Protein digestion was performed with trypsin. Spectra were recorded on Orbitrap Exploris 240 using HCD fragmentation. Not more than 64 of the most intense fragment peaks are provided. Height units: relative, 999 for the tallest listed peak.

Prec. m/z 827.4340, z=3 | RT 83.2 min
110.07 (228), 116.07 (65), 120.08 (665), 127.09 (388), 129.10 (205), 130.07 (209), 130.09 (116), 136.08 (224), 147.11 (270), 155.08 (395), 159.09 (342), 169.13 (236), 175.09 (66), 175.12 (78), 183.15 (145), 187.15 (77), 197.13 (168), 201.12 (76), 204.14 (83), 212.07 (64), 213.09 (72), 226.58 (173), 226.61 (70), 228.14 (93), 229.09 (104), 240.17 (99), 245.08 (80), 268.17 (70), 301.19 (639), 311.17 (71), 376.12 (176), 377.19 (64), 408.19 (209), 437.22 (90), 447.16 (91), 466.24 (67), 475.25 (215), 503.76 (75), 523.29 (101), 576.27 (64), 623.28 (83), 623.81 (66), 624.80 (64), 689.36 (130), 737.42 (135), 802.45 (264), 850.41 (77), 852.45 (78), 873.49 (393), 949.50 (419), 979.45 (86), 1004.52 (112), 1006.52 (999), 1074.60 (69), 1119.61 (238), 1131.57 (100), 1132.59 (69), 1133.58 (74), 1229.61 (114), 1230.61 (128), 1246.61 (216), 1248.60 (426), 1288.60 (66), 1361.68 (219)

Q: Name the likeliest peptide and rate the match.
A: KNAFDLLAMEDLIGPDTLNYVK [very high]

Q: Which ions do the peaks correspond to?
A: 147.11 [y1 +K]; 523.29 [y4 +NYV]; 737.42 [y6 +TL]; 852.45 [y7 +D]; 949.50 [y8 +P]; 475.25 [y8++]; 1006.52 [y9 +G]; 503.76 [y9++]; 1119.61 [y10 +I]; 576.27 [b5]; 689.36 [b6 +L]; 802.45 [b7 +L]; 873.49 [b8 +A]; 1004.52 [b9 +M]; 1133.58 [b10 +E]; 1248.60 [b11 +D]; 624.80 [b11++]; 1361.68 [b12 +L]; 129.10 [y1-H2O]; 130.09 [y1-NH3]; 127.09 [internal GP-CO]; 155.08 [internal GP]; 213.09 [internal PD]; 228.14 [internal LN]; 245.08 [internal ED]; 268.17 [internal IGP]; 376.12 [internal MED]; 377.19 [internal NYV]; 447.16 [internal AMED]; 120.08 [immonium F]; 136.08 [immonium Y]

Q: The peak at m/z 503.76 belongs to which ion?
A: m/z 503.76 is identified as y9++, representing the last 9 residues (GPDTLNYVK), charge 2+.

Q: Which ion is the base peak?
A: m/z 1006.52 is y9: the last 9 residues (GPDTLNYVK), charge 1+.

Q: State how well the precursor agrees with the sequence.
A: Calculated m/z 827.4296 implies an error of +5.4 ppm.